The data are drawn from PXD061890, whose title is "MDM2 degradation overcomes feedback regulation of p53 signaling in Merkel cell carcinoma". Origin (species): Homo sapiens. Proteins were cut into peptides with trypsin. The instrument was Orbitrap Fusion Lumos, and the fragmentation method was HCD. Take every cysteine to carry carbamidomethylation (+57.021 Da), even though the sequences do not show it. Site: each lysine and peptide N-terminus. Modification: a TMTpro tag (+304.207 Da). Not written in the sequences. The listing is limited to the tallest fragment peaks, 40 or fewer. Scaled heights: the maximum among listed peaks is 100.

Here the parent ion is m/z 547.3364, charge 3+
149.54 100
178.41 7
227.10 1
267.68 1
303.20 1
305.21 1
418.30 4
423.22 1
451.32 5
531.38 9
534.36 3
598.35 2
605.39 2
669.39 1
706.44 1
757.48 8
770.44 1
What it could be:
1. IIPEITAM(+15.99)K	very strong
Modified residues: oxidation on M8; Theoretical neutral mass: 1638.9876 Da; Explained intensity: 26%; Precursor neutral mass: 1638.987 Da; Residues whose order the peaks leave open: P3-E4
Matched peaks:
* 531.38 = b2
* 757.48 = b4
* 451.32 = y1
* 418.30 = b1
* 534.36 = y2-CH4SO
* 598.35 = y2
* 605.39 = y3-CH4SO
* 669.39 = y3
* 706.44 = y4-CH4SO
* 305.21 = intact tag
* 770.44 = y4